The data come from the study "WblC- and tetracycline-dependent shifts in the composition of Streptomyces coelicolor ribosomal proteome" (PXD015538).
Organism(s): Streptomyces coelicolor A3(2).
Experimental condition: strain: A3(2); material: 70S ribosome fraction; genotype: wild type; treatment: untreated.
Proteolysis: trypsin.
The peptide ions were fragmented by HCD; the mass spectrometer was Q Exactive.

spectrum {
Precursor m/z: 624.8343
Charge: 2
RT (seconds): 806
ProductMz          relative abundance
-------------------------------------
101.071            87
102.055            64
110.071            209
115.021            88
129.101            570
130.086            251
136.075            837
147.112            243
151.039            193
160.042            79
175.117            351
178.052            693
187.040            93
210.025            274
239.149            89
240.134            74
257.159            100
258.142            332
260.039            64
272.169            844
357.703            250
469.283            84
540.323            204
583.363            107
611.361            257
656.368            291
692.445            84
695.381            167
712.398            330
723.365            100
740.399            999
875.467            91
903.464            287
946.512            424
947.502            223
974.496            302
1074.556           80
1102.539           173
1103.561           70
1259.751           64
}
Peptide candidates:
- RAGIAAAEYAQK: 0.99
Elemental formula: C54H89N17O17
Neutral mass: 1247.654 Da
Assigned peaks: b8 740.399, imm. Y 136.075, y1-18 129.101, y2-17 258.142, b10 974.496, b9 903.464, b7 611.361, y1-17 130.086, y1 147.112, b6 540.323, a7 583.363, y2-18 257.159, b8-17 723.365, a9 875.467, imm. Q 101.071, b5 469.283, y11-18 1074.556, imm. E 102.055